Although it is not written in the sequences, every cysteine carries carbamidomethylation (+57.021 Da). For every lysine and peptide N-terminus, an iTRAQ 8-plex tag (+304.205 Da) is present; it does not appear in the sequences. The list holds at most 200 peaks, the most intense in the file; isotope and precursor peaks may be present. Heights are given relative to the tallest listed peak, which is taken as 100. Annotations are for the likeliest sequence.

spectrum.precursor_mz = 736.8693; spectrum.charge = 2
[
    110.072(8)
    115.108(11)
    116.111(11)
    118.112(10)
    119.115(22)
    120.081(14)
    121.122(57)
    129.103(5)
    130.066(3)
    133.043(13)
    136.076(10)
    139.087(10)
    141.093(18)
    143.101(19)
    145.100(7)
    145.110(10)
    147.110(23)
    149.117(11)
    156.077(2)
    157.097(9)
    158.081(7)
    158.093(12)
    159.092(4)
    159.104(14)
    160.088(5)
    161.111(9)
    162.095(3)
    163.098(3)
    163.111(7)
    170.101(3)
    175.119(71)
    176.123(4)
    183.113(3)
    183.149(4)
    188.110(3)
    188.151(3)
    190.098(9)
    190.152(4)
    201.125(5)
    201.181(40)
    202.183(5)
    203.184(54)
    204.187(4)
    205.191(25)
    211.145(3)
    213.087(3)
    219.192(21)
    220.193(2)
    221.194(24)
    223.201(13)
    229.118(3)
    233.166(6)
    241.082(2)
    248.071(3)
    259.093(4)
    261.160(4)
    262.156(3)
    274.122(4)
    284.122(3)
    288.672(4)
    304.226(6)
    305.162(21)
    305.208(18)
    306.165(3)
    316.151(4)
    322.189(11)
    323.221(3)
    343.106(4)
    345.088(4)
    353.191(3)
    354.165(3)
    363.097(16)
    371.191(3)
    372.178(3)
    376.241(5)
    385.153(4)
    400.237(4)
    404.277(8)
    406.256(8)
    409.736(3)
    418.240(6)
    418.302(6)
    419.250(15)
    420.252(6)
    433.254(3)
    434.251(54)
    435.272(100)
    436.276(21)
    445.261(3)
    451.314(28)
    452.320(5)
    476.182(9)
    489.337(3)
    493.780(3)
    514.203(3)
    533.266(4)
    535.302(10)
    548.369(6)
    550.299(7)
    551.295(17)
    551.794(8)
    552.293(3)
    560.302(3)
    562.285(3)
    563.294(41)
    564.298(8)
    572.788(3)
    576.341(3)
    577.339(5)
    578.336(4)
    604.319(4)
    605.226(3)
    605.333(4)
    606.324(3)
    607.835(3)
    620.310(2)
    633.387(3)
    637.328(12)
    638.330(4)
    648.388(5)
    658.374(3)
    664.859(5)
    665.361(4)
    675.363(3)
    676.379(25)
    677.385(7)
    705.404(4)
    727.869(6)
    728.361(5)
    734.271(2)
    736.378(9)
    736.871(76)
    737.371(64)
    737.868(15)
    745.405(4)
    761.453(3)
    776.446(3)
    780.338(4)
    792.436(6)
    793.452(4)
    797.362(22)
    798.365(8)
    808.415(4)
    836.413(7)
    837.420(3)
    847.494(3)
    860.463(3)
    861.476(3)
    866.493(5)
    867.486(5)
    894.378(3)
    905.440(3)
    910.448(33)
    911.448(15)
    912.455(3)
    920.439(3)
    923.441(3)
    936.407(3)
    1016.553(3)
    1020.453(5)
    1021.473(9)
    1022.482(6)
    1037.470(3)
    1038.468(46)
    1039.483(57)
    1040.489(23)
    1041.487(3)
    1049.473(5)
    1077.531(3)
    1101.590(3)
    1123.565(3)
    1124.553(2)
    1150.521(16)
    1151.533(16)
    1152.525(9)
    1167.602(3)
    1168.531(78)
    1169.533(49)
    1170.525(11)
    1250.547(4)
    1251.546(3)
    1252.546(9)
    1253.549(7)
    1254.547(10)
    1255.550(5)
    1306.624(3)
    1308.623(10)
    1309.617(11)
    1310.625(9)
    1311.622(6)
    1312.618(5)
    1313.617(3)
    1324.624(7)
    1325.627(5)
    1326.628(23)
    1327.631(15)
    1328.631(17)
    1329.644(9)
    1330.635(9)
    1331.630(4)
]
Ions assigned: 115.108 -> reporter | 116.111 -> reporter | 118.112 -> reporter | 119.115 -> reporter | 121.122 -> reporter | 133.043 -> C(cam) immonium | 158.093 -> y1-NH3 | 175.119 -> y1 | 176.123 -> y1 isotope | 201.125 -> DL-CO internal | 229.118 -> DL internal | 233.166 -> LF-CO internal | 248.071 -> CS internal | 261.160 -> LF internal | 274.122 -> LC internal | 305.162 -> y2-NH3 | 306.165 -> y2-NH3 isotope | 316.151 -> SDL internal | 322.189 -> y2 | 345.088 -> CSD-H2O internal | 363.097 -> CSD internal | 406.256 -> a1 | 418.240 -> y3-NH3 | 434.251 -> b1 | 435.272 -> y3 | 436.276 -> y3 isotope | 476.182 -> LCSD internal | 533.266 -> y4-NH3 | 535.302 -> a2 | 550.299 -> y4 | 563.294 -> b2 | 564.298 -> b2 isotope | 620.310 -> y5-NH3 | 637.328 -> y5 | 638.330 -> y5 isotope | 648.388 -> a3 | 658.374 -> b3-H2O | 676.379 -> b3 | 677.385 -> b3 isotope | 727.869 -> parent-H2O++ | 728.361 -> parent-NH3++ | 736.871 -> parent++ | 737.371 -> parent++ isotope | 737.868 -> parent++ 2nd isotope | 780.338 -> y6-NH3 | 797.362 -> y6 | 798.365 -> y6 isotope | 808.415 -> a4 | 836.413 -> b4 | 837.420 -> b4 isotope | 905.440 -> b5-H2O | 910.448 -> y7 | 911.448 -> y7 isotope | 912.455 -> y7 2nd isotope | 923.441 -> b5 | 1020.453 -> b6-H2O | 1021.473 -> y8-H2O | 1022.482 -> y8-H2O isotope | 1038.468 -> b6 | 1039.483 -> y8 | 1040.489 -> y8 isotope | 1041.487 -> y8 2nd isotope
Putative peptide: EELCSDLFR, probability 0.99
PTMs: only the fixed ones
Formula: C56[13C]7H101N16[15N]O21S
Error: -2.9 ppm
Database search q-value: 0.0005
Termini: one end was not made by the enzyme
Order taken from the database: none

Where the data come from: Biological source: Sus scrofa domesticus. The sample: run type: fraction series; strain: Duroc x Landrace x Large White crossbred; material: longissimus dorsi skeletal muscle; multiplexed diets: control (1.31% lysine), lysine deficiency (0.83% lysine), lysine rescue, pooled reference; fraction: 10. Digestion of the proteins employed trypsin. Precursors were fragmented using HCD; instrument: Orbitrap Fusion.